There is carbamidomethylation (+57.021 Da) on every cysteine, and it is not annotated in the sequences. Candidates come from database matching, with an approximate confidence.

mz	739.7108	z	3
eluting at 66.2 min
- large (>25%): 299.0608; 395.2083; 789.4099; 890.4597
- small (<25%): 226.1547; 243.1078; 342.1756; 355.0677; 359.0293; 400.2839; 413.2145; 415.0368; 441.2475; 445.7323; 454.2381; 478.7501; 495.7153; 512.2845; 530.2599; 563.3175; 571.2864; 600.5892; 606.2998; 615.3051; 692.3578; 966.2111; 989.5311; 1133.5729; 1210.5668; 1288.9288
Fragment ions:
* 563.3175 = y5
* 692.3578 = y6 +E
* 789.4099 = y7 +P
* 395.2083 = y7^2
* 890.4597 = y8 +T
* 445.7323 = y8^2
* 989.5311 = y9 +V
* 1133.5729 = y11 +GS
* 226.1547 = b2 +PK
* 478.7501 = b8^2
* 571.2864 = b10^2 +QG
Best hit: PKPVQQYDQGSVTPETTVSR
Estimated confidence: strong, 90%
PTMs: none | Monoisotopic mass: 2216.1073 Da | Explained intensity: 55% | Protein: N(4)-bis(aminopropyl)spermidine synthase (bpsA, O67635) | Position in protein: 123-142

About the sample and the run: Organism: Aquifex aeolicus. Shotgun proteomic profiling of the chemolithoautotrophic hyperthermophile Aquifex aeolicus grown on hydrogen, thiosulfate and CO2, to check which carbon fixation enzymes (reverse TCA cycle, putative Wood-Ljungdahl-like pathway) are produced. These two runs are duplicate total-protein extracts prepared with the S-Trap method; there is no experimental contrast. The sample: strain: VF5; material: cells; medium: SME mineral medium with thiosulfate under H2/CO2; time: late exponential phase; extract: total protein extract (5% SDS), S-Trap digestion. Proteins were cut into peptides with trypsin. Peptides were fragmented with HCD and the spectra were recorded on Q Exactive.